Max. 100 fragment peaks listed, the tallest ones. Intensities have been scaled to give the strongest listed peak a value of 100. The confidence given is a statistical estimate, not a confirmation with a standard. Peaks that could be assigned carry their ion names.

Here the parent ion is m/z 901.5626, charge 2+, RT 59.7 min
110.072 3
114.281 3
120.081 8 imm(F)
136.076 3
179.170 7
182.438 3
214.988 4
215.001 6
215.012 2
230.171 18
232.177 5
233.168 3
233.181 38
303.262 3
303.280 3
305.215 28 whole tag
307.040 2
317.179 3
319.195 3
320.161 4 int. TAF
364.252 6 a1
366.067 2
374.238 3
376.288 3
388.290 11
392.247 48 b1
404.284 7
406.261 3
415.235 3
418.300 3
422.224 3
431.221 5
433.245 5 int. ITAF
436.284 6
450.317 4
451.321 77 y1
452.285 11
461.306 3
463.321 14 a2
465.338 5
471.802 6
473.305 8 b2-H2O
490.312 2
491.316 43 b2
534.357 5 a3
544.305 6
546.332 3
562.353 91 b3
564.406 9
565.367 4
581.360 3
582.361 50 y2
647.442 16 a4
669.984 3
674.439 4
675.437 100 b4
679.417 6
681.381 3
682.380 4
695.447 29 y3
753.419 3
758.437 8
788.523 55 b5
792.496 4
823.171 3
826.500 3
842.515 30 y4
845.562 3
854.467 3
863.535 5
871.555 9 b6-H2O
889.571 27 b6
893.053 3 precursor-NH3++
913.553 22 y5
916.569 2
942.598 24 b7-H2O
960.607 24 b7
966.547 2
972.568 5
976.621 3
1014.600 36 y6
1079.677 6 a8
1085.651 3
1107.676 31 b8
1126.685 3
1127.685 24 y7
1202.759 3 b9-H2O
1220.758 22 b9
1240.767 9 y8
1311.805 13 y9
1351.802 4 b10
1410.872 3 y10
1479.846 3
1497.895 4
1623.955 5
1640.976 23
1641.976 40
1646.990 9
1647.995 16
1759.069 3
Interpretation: (tmtpro)-SVAIITAFLMK(tmtpro) (high)
Modified residues: a TMTpro tag on the N-terminus and a TMTpro tag on K11
Elemental formula: C72[13C]14H146N14[15N]4O20S
Calculated mass: 1801.1033 Da
Mass error: +4.1 ppm
Explained intensity: 69%
Backbone bonds with an ion: 10 of 10
Protein match: Dual specificity protein phosphatase 12 (DUSP12, Q9UNI6)
Position in protein: 122-132
Taxon: Homo sapiens
Residues whose order the peaks leave open: none

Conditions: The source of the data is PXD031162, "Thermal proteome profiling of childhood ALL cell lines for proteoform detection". This sample is of Homo sapiens origin. Experimental condition: material: cells; health: childhood B cell precursor acute lymphoblastic leukemia; extract: soluble protein after heat treatment; fraction: 56. Protease used: trypsin. The instrument in this experiment was Q Exactive HF; ions were fragmented by HCD.